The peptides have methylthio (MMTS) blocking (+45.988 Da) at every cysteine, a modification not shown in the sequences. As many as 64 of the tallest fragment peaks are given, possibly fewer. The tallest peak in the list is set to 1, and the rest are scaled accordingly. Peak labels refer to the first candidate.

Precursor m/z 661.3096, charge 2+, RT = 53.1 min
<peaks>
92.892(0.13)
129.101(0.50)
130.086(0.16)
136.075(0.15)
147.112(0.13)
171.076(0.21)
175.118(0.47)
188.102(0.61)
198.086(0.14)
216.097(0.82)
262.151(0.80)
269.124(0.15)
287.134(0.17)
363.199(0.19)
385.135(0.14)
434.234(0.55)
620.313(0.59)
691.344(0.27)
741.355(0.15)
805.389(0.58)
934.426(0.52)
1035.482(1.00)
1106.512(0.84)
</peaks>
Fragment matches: y1 at 175.118; y2 at 262.151; y3 at 363.199; y4 at 434.234; y5 at 620.313; y6 at 691.344; y7 at 805.389; y8 at 934.426; y9 at 1035.482; y10 at 1106.512; b2 at 216.097; b3 at 287.134; b2-H2O at 198.086; b3-H2O at 269.124; a2 at 188.102
Suggested sequence: NTATENAWATSR (confident, 99%)
Precursor error: -0.9 ppm | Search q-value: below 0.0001 | Observed mass: 1320.605 Da | Order taken from the database: N1-T2

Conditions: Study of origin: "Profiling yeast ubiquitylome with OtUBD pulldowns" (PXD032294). Sample organism: Saccharomyces cerevisiae. Experimental condition: material: whole cell lysate, affinity pulldown eluate; medium: YPD; time: mid-exponential phase. Cleavage enzyme: trypsin. Instrument for these spectra: Q Exactive.